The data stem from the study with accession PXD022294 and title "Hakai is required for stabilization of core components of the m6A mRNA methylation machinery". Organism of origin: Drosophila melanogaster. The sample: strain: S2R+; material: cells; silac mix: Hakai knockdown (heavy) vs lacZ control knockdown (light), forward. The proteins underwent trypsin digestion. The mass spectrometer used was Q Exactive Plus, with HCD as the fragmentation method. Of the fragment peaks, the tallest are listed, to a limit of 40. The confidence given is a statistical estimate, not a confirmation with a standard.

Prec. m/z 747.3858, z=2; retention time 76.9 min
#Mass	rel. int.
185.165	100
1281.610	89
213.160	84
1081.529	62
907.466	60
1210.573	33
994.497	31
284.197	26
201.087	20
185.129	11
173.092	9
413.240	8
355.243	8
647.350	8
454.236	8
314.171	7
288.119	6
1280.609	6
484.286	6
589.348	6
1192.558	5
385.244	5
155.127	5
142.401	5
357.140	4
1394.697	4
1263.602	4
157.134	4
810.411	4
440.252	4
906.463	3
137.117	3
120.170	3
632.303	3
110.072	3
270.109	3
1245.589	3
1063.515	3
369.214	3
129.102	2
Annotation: {"a2": 185.165, "y11": 1281.610, "b2": 213.160, "y9": 1081.529, "y7": 907.466, "y10": 1210.573, "y8": 994.497, "b3": 284.197, "int(AE)": 201.087, "int(LA)": 185.129, "int(AE-28)": 173.092, "b4": 413.240, "y3": 355.243, "y5": 647.350, "y7^2": 454.236, "int(LAE)": 314.171, "int(AES)": 288.119, "y4": 484.286, "y10-18": 1192.558, "a4": 385.244, "y1": 155.127, "y12": 1394.697, "y11-18": 1263.602, "int(LA-28)": 157.134, "y6": 810.411, "y1-18": 137.117, "y11-18^2": 632.303, "int(AES-18)": 270.109, "y9-18": 1063.515}
Sequence: VLAESSPYYESLK(+8), probability 0.99
Modified residues: a heavy SILAC label on K13
Calculated mass: 1492.7541 Da
Error: +2.0 ppm
Matched intensity: 94%
Cleavages seen: 11 of 12
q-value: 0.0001
Protein: Heat shock protein 75 kDa, mitochondrial (Trap1, A1Z6L9)
Location: 495-507
Measured neutral mass: 1492.757 Da
Order not fixed by the main ion series: S11-L12